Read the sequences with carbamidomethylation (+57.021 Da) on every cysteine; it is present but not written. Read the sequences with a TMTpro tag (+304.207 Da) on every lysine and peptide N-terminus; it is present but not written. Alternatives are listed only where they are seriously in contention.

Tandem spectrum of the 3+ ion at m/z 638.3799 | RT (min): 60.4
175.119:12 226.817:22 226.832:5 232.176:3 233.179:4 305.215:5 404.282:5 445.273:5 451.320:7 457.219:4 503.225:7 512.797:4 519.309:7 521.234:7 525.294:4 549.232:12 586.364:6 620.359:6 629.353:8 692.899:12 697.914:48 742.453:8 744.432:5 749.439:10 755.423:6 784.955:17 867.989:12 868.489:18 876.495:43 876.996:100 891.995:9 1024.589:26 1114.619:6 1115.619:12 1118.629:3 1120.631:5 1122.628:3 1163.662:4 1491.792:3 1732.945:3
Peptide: VDTLRPGQGVGLAVAR
ID confidence: secure
Chemical formula: C77[13C]7H146N24[15N]2O24 | Monoisotopic mass: 1912.1179 Da | Precursor mass error: -0.0 ppm | Matched intensity: 37% | Cleavages seen: 10 of 15
Peak identities: 175.119 y1 | 586.364 y6 | 742.453 y8 | 1024.589 y11 | 512.797 y11^2+ | 697.914 y14^2+ | 755.423 y15^2+ | 404.282 b1 | 519.309 b2 | 620.359 b3 | 445.273 b5^2+ | 692.899 b11^2+ | 749.439 b12^2+ | 784.955 b13^2+ | 1163.662 y12-17 | 305.215 cleaved tag

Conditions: Proteins were subjected to digestion with trypsin. Spectrometer: Orbitrap Fusion Lumos.